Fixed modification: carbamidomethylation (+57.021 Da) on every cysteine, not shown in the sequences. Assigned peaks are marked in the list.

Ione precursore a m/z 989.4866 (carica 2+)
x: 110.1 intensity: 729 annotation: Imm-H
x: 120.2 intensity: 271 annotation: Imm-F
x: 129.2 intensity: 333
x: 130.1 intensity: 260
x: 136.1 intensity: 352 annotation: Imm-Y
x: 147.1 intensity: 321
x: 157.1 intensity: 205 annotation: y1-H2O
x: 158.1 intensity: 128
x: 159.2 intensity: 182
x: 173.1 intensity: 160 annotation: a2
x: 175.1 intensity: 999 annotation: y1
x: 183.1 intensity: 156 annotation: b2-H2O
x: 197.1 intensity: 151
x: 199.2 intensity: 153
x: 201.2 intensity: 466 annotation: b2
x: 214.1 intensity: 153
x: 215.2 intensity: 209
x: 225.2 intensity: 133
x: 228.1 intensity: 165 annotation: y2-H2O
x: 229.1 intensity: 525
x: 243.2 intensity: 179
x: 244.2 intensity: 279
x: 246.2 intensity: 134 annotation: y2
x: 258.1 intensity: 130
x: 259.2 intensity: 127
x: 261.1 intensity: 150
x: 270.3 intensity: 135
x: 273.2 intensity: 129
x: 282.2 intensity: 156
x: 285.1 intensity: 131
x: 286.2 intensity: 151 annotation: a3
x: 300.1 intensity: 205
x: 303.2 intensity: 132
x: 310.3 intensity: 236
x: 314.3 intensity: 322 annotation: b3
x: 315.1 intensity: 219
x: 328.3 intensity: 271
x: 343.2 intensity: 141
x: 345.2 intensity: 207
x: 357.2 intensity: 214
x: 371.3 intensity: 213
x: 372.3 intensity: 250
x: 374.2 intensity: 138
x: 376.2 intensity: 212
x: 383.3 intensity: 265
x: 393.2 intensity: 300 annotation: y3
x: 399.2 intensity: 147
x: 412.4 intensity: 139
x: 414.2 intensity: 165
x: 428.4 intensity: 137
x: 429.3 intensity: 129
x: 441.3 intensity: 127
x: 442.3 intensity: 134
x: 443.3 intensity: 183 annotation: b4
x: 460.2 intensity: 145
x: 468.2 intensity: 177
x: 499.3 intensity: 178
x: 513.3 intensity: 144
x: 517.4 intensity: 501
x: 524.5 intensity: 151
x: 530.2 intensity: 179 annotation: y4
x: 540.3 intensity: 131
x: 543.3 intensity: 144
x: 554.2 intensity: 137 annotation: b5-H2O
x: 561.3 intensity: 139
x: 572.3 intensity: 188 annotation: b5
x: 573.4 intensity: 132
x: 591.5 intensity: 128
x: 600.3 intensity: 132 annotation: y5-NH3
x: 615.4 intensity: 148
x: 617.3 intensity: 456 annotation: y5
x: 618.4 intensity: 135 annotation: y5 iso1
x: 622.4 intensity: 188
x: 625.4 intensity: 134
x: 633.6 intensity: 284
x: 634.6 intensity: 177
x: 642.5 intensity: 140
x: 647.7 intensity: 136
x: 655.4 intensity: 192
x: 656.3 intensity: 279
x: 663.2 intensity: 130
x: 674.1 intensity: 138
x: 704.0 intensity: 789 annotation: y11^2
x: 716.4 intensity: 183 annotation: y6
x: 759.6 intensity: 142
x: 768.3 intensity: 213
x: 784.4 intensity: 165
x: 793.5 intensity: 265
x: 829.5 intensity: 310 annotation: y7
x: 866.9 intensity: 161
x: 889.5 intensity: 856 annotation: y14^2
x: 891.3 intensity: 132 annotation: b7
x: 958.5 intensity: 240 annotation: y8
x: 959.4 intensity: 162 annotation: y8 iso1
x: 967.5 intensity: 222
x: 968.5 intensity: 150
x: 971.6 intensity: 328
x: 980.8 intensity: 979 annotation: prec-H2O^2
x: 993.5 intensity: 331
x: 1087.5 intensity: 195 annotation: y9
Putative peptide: AELEEYREELVSHFAR
P(correct): 99%
Modified residues: none
Elemental formula: C87H132N24O29
Calculated mass: 1976.9592 Da
Precursor mass error: -0.3 ppm
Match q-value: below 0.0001
Neutral mass: 1976.959 Da

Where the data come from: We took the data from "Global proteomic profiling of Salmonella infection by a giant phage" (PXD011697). The analysed material came from Salmonella phage SPN3US. Experimental condition: material: cells; medium: M9CA medium with glucose. Enzymatic digestion was performed using trypsin. The spectra were recorded on Orbitrap Fusion Lumos. Fragment tolerance: 0.5 m/z.